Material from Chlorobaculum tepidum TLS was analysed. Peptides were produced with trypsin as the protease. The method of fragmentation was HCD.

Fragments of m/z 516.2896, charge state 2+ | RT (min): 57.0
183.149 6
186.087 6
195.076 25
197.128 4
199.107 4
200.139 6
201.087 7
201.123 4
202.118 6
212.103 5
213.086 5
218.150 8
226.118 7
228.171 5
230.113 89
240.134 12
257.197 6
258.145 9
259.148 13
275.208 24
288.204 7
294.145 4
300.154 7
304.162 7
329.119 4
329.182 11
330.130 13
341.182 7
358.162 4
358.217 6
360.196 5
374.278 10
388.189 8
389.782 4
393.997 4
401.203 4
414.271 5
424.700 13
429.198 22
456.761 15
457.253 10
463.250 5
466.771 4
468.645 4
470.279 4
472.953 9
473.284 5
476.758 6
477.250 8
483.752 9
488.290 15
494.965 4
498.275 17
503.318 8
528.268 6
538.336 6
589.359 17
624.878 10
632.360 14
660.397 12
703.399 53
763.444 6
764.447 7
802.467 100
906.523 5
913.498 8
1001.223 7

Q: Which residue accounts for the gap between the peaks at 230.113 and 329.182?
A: The difference is 99.069, which corresponds to valine (V), residue mass 99.068.

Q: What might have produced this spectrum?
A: TQVAEEVKK
Certainty: high

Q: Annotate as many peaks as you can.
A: 201.09 [AE internal]; 202.12 [a2]; 212.10 [b2-H2O]; 213.09 [b2-NH3]; 228.17 [VK internal]; 230.11 [b2]; 257.20 [y2-H2O]; 275.21 [y2]; 300.15 [VAE internal]; 329.18 [b3]; 330.13 [AEE internal]; 358.16 [EEV internal]; 374.28 [y3]; 429.20 [VAEE internal]; 456.76 [y8-H2O^2]; 457.25 [y8-NH3^2]; 503.32 [y4]; 632.36 [y5]; 703.40 [y6]; 802.47 [y7]; 913.50 [y8-NH3]